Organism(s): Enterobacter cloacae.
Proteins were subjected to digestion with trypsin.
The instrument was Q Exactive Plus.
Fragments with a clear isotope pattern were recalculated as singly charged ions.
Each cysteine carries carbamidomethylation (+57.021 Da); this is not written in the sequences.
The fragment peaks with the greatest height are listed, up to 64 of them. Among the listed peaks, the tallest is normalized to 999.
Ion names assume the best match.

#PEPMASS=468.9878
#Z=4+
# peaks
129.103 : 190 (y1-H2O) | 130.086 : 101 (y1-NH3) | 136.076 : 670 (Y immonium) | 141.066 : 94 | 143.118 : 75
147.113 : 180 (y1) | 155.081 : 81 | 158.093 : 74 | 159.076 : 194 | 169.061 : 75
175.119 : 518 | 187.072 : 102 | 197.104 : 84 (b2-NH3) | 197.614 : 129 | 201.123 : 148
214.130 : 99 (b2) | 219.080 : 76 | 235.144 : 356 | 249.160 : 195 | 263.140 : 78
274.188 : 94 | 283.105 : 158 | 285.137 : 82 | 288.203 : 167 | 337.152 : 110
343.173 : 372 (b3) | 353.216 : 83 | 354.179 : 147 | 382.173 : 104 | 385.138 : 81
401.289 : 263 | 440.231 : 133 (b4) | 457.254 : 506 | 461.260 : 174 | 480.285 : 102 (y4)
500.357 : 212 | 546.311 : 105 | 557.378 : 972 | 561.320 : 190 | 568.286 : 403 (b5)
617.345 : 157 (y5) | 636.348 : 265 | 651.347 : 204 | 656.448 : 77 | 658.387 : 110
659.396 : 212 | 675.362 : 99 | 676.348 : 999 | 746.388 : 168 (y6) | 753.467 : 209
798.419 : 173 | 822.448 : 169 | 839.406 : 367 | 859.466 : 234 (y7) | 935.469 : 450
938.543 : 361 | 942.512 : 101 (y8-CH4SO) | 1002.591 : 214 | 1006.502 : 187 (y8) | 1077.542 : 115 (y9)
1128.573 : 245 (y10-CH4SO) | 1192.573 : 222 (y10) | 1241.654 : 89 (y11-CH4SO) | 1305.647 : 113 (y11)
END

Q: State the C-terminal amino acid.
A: That is lysine (K).

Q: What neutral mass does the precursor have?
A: 1871.922 Da, where the mass equals 4 times (m/z − 1.00728).

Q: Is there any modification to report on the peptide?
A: Yes - oxidation on M9.

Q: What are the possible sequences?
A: GREPQLDAM[Oxidation]LEHYGIK 99%

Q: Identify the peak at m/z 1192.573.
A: The signal at m/z 1192.573 is annotated y10: the last 10 residues (DAMLEHYGIK), charge 1+.